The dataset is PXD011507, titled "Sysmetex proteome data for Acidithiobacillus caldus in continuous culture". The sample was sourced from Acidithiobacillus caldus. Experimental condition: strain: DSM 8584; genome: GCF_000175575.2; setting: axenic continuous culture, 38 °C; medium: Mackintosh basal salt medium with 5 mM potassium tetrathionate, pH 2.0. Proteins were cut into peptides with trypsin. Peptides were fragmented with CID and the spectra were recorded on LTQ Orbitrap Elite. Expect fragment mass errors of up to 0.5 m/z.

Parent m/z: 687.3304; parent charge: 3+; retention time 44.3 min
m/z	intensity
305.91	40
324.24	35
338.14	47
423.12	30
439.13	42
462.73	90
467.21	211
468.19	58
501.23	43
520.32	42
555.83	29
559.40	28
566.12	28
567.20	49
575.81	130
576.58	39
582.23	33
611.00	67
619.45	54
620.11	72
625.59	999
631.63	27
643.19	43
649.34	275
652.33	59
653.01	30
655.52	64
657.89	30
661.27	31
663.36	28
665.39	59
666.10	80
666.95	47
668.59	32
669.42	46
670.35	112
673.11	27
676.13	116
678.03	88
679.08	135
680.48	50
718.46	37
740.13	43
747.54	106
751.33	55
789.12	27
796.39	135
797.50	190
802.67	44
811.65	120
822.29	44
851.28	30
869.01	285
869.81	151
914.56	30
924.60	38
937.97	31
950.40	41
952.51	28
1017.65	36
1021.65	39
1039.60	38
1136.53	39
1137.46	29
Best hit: DAHDQIAAQADKLTDYER [confident]
Mods: none
Cleavages seen: 13 of 17
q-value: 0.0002
Protein match: Phage shock protein A (BAE27_15625, A0A1E7YIJ3)
Position in protein: 106-123
Precursor neutral mass: 2058.969 Da
Order taken from the database: I6-A7, L13-T14, Y16-R18
Assigned peaks: 324.24 -> b3, 439.13 -> b4, 462.73 -> y7^2, 467.21 -> y3, 468.19 -> y3 13C, 555.83 -> y9^2, 567.20 -> b5, 582.23 -> y4, 625.59 -> y16^3, 649.34 -> y17^3, 655.52 -> y11^2, 747.54 -> y13^2, 751.33 -> b7, 796.39 -> y6, 797.50 -> b15^2, 811.65 -> y14^2, 822.29 -> b8, 869.01 -> y15^2, 924.60 -> y7, 950.40 -> b9, 1039.60 -> y8, 1136.53 -> b11, 1137.46 -> b11 13C